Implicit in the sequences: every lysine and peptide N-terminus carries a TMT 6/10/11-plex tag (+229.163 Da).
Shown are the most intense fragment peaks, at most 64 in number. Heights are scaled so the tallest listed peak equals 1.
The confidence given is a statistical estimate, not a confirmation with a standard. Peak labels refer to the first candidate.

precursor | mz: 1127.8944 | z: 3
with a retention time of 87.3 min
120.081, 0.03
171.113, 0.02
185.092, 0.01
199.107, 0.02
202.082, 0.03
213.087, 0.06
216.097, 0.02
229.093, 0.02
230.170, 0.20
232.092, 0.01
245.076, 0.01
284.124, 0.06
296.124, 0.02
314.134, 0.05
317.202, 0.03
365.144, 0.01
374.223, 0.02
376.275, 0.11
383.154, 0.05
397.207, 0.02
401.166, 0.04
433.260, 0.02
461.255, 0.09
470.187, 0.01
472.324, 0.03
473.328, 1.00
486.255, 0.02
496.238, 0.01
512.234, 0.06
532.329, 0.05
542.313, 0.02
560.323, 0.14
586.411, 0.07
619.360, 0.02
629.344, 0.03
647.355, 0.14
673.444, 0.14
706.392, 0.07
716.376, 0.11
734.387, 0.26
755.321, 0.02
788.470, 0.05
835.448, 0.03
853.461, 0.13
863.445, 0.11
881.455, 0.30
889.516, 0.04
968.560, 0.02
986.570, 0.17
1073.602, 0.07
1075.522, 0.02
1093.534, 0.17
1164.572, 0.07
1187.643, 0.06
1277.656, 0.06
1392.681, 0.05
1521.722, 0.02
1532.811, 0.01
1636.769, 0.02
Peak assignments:
| m/z | ion |
|---|---|
| 376.28 | y1+ +K |
| 473.33 | y2+ +P |
| 586.41 | y3+ +L |
| 673.44 | y4+ +S |
| 788.47 | y5+ +D |
| 889.52 | y6+ +T |
| 986.57 | y7+ +P |
| 1073.60 | y8+ +S |
| 1187.64 | y9+ +N |
| 317.20 | b1+ +S |
| 374.22 | b2+ +G |
| 461.26 | b3+ +S |
| 560.32 | b4+ +V |
| 647.36 | b5+ +S |
| 734.39 | b6+ +S |
| 881.46 | b7+ +F |
| 1093.53 | b9+ +PD |
| 1164.57 | b10+ +A |
| 1277.66 | b11+ +L |
| 1392.68 | b12+ +D |
| 1521.72 | b13+ +E |
| 968.56 | y7-H2O+ |
| 542.31 | b4-H2O+ |
| 629.34 | b5-H2O+ |
| 716.38 | b6-H2O+ |
| 863.45 | b7-H2O+ |
| 1075.52 | b9-H2O+ |
| 433.26 | a3+ |
| 532.33 | a4+ |
| 619.36 | a5+ |
| 706.39 | a6+ |
| 853.46 | a7+ |
| 171.11 | int. GL |
| 185.09 | int. SP |
| 199.11 | int. PT |
| 202.08 | int. NS |
| 213.09 | int. PD |
| 216.10 | int. NT |
| 229.09 | int. NN |
| 232.09 | int. SSG |
| 245.08 | int. DE |
| 284.12 | int. PDA |
| 296.12 | int. PTD-H2O |
| 314.13 | int. PTD |
| 397.21 | int. PDAL |
| 401.17 | int. SPTD |
| 512.23 | int. PDALD |
| 120.08 | immonium F |
| 230.17 | tag ion |
Interpretation: SGSVSSFPDALDENNTSSGLNSPTDSLPK
Reliability: 0.99
Mods: only the fixed ones; Molecular formula: C137[13C]8H231N35[15N]2O55; Theoretical neutral mass: 3380.6625 Da; Precursor error: -0.3 ppm; Matched intensity: 95%; Bond coverage: 21 of 28; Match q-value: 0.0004; Precursor neutral mass: 3380.661 Da; Residues the ladder does not order: P8-D9, N14-L20

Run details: Species sampled: Drosophila melanogaster. Experimental condition: run type: fraction series; strain: w1118; material: thorax (skeletal muscle), male; mixed conditions: age 1 week and 8 weeks; fraction: 8. Protease for the digest: trypsin. Which instrument and fragmentation? Orbitrap Fusion and HCD.